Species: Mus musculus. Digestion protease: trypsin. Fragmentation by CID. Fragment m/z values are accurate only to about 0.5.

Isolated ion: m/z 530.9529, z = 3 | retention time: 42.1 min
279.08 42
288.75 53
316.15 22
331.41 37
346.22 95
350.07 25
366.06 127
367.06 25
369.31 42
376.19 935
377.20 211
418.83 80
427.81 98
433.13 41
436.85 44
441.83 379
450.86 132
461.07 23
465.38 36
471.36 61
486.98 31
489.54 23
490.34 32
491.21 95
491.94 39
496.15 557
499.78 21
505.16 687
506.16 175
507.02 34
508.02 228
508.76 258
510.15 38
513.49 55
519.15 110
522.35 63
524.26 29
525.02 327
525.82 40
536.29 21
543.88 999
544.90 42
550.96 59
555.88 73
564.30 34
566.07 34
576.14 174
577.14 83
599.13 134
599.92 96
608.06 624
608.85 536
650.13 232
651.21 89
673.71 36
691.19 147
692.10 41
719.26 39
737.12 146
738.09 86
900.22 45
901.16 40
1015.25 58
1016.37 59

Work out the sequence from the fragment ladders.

Neutral mass 1589.837 Da (precursor m/z 530.9529, 3+).

y fragments, read from the C-terminus, starting with one water and one proton (19.018):
y1 376.19: +357.17 = K(+229.16)
y2 505.16: +128.97 = E
y3 576.14: +70.98 = A
y4 691.19: +115.05 = D
Interval from the last y ion to the full peptide (MH+): 899.65 = an open gap

b series, N-terminal end first, starting from the mass of a proton (1.007):
b? 650.13: +649.12 = an open gap
b? 737.12: +86.99 = S
b? 900.22: +163.10 = Y
b? 1015.25: +115.03 = D
Taking water and the last b ion from MH+ leaves 557.58 = an open gap

These steps get as far as [649.12 Da]SYDAEK[TMT6plex], leaving the gaps open.

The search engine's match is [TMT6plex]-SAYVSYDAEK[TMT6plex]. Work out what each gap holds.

Gap 649.12 -> [TMT6plex]-SAYV (649.364)
Total: 1589.834 Da calculated, 1589.837 Da from the precursor.

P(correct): 0.99
Annotated peaks:
mz,ion
346.22,y4^2+
376.19,y1
377.20,y1 M+1
427.81,y5^2+
441.83,b6-18^2+
450.86,b6^2+
471.36,y6^2+
505.16,y2
506.16,y2 M+1
508.02,b7^2+
525.02,precursor-18^3+
543.88,b8^2+
576.14,y3
577.14,y3 M+1
599.13,b9-18^2+
608.06,b9^2+
650.13,b4
651.21,b4 M+1
691.19,y4
692.10,y4 M+1
719.26,b5-18
737.12,b5
738.09,b5 M+1
900.22,b6
1015.25,b7